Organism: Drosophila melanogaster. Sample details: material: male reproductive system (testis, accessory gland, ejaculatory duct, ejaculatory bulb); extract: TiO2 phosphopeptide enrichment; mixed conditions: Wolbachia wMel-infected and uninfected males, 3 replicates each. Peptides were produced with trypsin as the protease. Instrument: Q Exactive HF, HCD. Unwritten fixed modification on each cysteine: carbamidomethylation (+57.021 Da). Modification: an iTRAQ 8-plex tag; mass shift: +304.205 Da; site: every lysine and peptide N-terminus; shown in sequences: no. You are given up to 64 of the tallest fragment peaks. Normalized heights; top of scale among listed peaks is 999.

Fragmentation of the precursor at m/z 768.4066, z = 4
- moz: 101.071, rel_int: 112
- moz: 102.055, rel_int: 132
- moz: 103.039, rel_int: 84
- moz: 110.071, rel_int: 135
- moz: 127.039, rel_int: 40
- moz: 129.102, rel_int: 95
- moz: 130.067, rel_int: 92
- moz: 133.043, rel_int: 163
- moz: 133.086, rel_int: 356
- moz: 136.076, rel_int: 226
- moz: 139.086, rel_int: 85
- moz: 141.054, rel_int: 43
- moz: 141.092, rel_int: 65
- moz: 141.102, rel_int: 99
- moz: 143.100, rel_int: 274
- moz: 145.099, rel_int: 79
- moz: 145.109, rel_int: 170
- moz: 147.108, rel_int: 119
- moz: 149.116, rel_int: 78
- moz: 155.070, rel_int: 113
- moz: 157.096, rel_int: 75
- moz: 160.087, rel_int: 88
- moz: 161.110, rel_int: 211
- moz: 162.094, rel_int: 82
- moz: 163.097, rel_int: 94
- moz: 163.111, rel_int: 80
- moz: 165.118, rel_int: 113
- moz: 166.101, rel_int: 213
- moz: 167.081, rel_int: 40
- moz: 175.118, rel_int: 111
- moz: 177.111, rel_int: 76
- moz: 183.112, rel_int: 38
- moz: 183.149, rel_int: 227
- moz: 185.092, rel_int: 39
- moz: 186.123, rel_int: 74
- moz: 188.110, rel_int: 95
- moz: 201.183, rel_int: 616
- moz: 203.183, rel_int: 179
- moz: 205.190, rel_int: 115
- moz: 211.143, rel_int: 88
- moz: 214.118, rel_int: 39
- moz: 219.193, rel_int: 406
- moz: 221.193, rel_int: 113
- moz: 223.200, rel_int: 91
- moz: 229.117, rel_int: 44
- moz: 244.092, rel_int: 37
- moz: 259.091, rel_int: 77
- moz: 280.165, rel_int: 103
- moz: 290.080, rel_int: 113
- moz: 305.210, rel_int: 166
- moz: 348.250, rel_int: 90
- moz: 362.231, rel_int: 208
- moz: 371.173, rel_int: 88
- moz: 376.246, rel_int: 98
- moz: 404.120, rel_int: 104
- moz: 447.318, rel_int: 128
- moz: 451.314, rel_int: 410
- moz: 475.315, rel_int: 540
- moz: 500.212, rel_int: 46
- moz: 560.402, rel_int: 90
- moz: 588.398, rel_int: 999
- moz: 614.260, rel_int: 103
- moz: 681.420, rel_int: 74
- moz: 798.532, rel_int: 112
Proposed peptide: GLIPLCENVVGCNSFRPGDMVK - fairly confident
Modified residues: only the fixed ones | Formula: C119[13C]14H220N36[15N]2O38S3 | Calculated mass: 3069.6023 Da | Mass error: -1.6 ppm | Intensity explained: 35% | Bond coverage: 6 of 21 | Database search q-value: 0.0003 | Protein match: Cytosol aminopeptidase (S-Lap1, Q9VSM6) | Location: 359-380 | Precursor neutral mass: 3069.597 Da | Residues the ladder does not order: P4-L5, C6-D19, M20-V21
Peaks accounted for:
451.314	y1+
681.420	y3+
362.231	b1+
475.315	b2+
588.398	b3+
798.532	b5+
447.318	a2+
560.402	a3+
371.173	int(PLC)
404.120	int(CEN)
500.212	int(PLCE)
614.260	int(PLCEN)
102.055	imm. E
133.043	imm. C(cam)
305.210	intact tag